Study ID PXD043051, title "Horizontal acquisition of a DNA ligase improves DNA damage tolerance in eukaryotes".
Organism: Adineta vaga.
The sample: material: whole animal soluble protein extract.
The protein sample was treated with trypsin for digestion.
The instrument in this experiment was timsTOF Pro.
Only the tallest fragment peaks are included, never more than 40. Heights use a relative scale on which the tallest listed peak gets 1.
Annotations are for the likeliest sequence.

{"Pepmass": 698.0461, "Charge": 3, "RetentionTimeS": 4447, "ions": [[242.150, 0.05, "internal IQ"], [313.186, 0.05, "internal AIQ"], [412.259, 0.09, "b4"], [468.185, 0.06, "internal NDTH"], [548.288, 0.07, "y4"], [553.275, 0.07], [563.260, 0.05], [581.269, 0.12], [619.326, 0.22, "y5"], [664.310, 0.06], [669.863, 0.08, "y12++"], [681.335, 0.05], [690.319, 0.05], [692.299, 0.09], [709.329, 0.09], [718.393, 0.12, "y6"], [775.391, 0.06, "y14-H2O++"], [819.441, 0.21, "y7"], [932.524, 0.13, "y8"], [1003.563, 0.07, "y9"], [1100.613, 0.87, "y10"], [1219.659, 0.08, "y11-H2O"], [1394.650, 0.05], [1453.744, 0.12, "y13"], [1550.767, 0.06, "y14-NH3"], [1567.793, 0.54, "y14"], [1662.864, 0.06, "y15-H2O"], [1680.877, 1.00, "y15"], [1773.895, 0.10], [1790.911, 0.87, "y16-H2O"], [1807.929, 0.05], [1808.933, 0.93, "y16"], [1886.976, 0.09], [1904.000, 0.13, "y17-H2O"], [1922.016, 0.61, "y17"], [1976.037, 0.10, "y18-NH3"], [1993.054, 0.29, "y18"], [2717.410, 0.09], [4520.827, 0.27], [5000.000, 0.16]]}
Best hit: VAIQLNDTHPALTVAELMR
P(correct): 99%
Other contenders: none
Elemental formula: C91H154N26O28S
Theoretical neutral mass: 2091.1147 Da
Precursor error: +0.9 ppm
Share of listed intensity explained: 83%
Bond coverage: 14 of 18
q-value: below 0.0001
Measured neutral mass: 2091.116 Da
Residues the ladder does not order: T8-H9, E16-R19